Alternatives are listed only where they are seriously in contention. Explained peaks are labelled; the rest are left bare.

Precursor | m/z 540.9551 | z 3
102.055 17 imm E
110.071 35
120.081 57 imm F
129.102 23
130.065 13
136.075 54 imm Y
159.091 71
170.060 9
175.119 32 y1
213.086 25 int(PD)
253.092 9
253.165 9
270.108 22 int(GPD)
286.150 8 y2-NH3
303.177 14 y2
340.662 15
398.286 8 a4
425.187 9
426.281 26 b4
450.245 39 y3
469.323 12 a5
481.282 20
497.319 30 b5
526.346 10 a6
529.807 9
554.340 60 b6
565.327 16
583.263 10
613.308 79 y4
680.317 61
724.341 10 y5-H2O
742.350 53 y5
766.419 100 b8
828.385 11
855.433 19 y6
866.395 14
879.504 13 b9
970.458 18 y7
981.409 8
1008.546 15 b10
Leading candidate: RGLVAGPDLEYFQR, probability 0.99
Mods: none | Monoisotopic mass: 1619.8420 Da | Precursor mass error: +0.9 ppm | Backbone bonds with an ion: 10 of 13 | Taxon: Homo sapiens | Neutral mass: 1619.843 Da | Order not shown by the fragments: R1-V4

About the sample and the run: Organism: Homo sapiens. Conditions of this sample: material: ejaculated spermatozoa. Proteolytic enzyme: trypsin. Frag. method: HCD.